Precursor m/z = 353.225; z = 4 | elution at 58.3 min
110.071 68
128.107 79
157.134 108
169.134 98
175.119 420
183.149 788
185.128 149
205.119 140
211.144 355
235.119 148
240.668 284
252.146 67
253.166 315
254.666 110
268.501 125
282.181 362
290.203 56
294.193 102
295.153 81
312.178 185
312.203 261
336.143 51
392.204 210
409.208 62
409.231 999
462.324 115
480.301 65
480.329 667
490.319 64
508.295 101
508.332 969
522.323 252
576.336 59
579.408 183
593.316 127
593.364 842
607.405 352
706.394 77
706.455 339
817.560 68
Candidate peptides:
* (+42.01)-LRPVVPLALPHR (99%)
Mods: acetylation on the N-terminus; Monoisotopic mass: 1408.8667 Da; Matched intensity: 47%; Species: Homo sapiens; Neutral mass: 1408.871 Da
Assignments: 110.071 is immonium H | 128.107 is a1 | 157.134 is internal LA-CO | 175.119 is y1 | 183.149 is internal PL-CO | 185.128 is internal LA | 205.119 is y3++ | 211.144 is internal PL | 235.119 is internal PH | 254.666 is b4++ | 268.501 is y7+++ | 282.181 is internal PLA | 294.193 is b2-H2O | 295.153 is y2-NH3 | 312.178 is y2 | 312.203 is b2 | 392.204 is y3-NH3 | 409.231 is y3

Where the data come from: Sample from Homo sapiens. Sample details: clinical group: histologically normal; time: adult; material: adrenal gland; extract: SDS-PAGE gel protein fractionation; method: gel fractionation, LTQ Orbitrap Elite; fraction: 14. Enzyme: trypsin. Fragmentation used: HCD.